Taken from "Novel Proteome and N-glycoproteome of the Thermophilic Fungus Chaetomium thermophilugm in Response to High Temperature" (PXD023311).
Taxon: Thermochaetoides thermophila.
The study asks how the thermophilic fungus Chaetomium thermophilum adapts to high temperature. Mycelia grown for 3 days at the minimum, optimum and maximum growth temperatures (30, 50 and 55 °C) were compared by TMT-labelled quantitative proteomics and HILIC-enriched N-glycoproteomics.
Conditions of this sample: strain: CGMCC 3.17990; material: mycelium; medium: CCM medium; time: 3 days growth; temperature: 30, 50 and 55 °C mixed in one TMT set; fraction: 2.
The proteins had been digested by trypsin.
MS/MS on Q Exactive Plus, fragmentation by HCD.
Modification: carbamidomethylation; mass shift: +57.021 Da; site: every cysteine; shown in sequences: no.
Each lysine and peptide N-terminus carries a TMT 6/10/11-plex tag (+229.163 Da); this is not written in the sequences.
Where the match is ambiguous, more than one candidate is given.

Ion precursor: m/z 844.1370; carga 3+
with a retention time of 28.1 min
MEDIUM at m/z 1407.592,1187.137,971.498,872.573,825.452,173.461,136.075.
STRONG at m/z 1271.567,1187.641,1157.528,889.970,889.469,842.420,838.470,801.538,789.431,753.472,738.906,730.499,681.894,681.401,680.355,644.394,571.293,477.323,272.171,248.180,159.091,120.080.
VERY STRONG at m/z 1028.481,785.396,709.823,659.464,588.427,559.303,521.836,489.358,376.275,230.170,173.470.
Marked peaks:
120.08 → immonium F
136.08 → immonium Y
230.17 → cleaved tag
376.28 → y1
477.32 → y2
521.84 → b5 2+
681.40 → b8 2+
738.91 → b9 2+
753.47 → y4
789.43 → b10 2+
838.47 → prec-NH3 3+
889.47 → b12 2+
889.97 → b12 2+ iso1
Putative peptide: LNKIDGFDDTAEYLTK [fairly high, 90%]
Modified residues: only the fixed ones
Molecular formula: C106[13C]12H187N22[15N]3O35
Mass error: -1.7 ppm
Intensity explained: 32%
Backbone bonds with an ion: 7 of 15
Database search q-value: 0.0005
Protein's organism: Chaetomium thermophilum
Measured neutral mass: 2529.389 Da
Residues whose order the peaks leave open: L1-D5, G6-D8, A11-E12, Y13-L14